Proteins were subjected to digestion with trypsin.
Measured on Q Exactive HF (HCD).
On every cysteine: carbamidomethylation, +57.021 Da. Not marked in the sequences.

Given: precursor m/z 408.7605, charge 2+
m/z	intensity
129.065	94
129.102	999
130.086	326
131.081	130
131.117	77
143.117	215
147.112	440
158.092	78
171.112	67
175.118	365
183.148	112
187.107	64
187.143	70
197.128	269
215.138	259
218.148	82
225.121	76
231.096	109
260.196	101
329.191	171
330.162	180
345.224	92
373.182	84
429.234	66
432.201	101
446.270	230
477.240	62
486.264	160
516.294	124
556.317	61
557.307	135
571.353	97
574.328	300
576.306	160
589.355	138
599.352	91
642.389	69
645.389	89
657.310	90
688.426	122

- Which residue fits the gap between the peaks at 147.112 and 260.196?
  gap=113.084; residue=leucine or isoleucine (L/I); residue mass=113.084

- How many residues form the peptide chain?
  It has 7 residues.

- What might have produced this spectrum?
  KVTEVIK (confidence 95%)

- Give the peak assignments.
  129.102 → y1-H2O
130.086 → y1-NH3
147.112 → y1
260.196 → y2
571.353 → y5-H2O
589.355 → y5
688.426 → y6

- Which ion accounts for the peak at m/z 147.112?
  Assignment for m/z 147.112: y1, i.e. the last residue (K), charge 1+.

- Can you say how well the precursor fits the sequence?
  From the calculated m/z, 408.7631, an error of -6.4 ppm follows.

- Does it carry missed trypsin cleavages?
  Yes: after K1 (1 in all).

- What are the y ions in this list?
  y1, y2, y5 and y6.